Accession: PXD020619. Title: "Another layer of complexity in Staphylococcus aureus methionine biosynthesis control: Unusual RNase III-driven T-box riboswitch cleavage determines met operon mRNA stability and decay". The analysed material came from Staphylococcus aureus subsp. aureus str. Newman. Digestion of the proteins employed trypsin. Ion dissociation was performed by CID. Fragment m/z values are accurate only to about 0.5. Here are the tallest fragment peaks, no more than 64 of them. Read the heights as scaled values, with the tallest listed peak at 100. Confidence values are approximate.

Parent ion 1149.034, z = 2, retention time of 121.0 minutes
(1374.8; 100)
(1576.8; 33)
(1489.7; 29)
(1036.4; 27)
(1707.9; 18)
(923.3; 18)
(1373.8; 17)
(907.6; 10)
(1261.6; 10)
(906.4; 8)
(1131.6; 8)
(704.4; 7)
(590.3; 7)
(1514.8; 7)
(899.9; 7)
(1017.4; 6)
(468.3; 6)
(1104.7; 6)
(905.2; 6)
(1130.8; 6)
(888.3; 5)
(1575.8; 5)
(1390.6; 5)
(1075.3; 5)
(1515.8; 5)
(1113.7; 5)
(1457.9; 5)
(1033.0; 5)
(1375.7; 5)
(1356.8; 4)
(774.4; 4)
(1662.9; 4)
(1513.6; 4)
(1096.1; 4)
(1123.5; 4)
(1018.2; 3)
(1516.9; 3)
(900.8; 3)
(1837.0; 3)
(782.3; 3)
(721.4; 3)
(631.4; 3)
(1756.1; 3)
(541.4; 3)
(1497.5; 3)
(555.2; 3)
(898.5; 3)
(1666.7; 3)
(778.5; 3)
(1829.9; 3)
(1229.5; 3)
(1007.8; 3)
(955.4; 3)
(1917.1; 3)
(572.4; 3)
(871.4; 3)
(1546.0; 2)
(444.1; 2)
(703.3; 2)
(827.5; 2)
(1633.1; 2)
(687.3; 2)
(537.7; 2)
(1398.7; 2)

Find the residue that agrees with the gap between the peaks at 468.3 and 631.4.
Measured gap 163.1 versus residue mass 163.1: a match to tyrosine (Y).

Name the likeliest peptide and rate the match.
1. TMNNEMSDPQIEEFYTIVK(+8.01): 0.99

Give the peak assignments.
y11 = 1374.8; y13 = 1576.8; y12 = 1489.7; y8 = 1036.4; y14 = 1707.9; b8 = 923.3; y7 = 907.6; b11 = 1261.6; b8-NH3 = 906.4; b5 = 590.3; y4 = 468.3; b12 = 1390.6; y17++ = 1033.0; y11 iso1 = 1375.7; y11-H2O = 1356.8; y15 = 1837.0; b6 = 721.4; y5 = 631.4; b14 = 1666.7; y6 = 778.5; b4-NH3 = 444.1; b6-H2O = 703.3

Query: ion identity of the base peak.
m/z 1374.8 corresponds to y11, i.e. the last 11 residues (PQIEEFYTIVK), charge 1+.